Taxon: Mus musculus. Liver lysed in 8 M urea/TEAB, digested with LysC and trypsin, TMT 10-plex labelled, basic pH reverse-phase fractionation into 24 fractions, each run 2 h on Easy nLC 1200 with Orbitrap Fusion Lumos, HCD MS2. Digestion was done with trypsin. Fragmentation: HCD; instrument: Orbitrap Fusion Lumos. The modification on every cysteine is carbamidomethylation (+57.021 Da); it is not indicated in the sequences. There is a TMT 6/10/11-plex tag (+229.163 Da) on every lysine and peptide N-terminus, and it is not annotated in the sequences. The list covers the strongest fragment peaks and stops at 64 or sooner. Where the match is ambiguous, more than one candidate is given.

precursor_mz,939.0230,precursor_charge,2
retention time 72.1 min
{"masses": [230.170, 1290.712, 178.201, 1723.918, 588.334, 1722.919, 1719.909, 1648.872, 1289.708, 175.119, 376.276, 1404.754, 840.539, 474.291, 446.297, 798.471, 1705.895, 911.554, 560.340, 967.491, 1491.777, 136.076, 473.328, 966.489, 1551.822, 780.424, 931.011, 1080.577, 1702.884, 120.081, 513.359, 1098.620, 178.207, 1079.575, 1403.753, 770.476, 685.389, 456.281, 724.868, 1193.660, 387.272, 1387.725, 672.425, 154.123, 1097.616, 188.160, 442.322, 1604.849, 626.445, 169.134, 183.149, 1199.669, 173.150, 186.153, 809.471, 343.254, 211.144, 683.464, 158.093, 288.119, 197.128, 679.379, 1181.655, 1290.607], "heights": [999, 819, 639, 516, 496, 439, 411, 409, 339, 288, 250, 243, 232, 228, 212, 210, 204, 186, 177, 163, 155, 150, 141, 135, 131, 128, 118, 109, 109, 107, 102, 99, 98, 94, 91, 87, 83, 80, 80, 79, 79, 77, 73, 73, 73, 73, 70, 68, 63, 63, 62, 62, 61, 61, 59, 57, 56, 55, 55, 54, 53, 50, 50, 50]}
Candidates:
  PFNPLLGETYELVR: 99%
Modifications: only the fixed ones
Chemical formula: C85[13C]4H138N19[15N]O24
Monoisotopic mass: 1876.0297 Da
Mass error: +0.9 ppm
Bonds covered: 9 of 13
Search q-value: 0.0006
Protein's organism: Mus musculus
Neutral mass: 1876.031 Da
Stretches of unproven order: P1-F2, G7-E8, Y10-E11, L12-V13
Fragment ions:
120.08 → F immonium
136.08 → Y immonium
158.09 → y1-NH3
175.12 → y1
230.17 → cleaved tag
288.12 → GET internal
387.27 → y3
446.30 → a2
456.28 → b2-H2O
474.29 → b2
560.34 → a3
588.33 → b3
679.38 → y5
685.39 → b4
770.48 → a5
780.42 → y6
798.47 → b5
911.55 → b6
966.49 → y8
967.49 → y8 iso1
1079.58 → y9
1080.58 → y9 iso1
1097.62 → b8
1098.62 → b8 iso1
1289.71 → y11
1403.75 → y12